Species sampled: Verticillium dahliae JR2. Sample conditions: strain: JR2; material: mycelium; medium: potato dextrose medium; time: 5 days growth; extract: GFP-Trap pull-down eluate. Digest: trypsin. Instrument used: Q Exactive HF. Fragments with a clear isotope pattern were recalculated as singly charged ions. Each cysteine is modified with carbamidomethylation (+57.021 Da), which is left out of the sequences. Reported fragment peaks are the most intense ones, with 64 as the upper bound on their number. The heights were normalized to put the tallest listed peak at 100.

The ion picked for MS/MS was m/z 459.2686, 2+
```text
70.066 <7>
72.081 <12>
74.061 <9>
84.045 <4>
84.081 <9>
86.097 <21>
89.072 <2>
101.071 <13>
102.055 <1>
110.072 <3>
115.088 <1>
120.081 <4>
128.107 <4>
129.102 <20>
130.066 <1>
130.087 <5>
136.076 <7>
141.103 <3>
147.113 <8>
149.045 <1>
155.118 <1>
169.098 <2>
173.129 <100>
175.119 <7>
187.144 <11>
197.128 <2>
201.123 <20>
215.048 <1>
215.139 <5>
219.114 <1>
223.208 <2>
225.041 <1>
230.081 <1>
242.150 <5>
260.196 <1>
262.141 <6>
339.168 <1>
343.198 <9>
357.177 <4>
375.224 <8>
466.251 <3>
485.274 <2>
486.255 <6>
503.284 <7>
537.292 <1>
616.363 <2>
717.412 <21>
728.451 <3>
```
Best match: TVTIQLDK
Probability: 0.99
Error: -0.3 ppm; Matched intensity: 84%; Bond coverage: 6 of 7; Organism: Verticillium dahliae; Neutral mass: 916.523 Da; Stretches of unproven order: T1-V2
Assignments: a2 (173.13); y6 (717.41); L/I immonium (86.10); y1-H2O (129.10); b2 (201.12); Q immonium (101.07); V immonium (72.08); internal TI-CO (187.14); internal TIQ (343.20); a1 (74.06); K-NH3 immonium (84.08); y1 (147.11); y3 (375.22); y4 (503.28); y2 (262.14); y4-NH3 (486.26); internal TI (215.14); internal IQ (242.15); y1-NH3 (130.09); Q-NH3 immonium (84.05); internal QLD (357.18); y5 (616.36); internal TI-H2O (197.13); y4-H2O (485.27)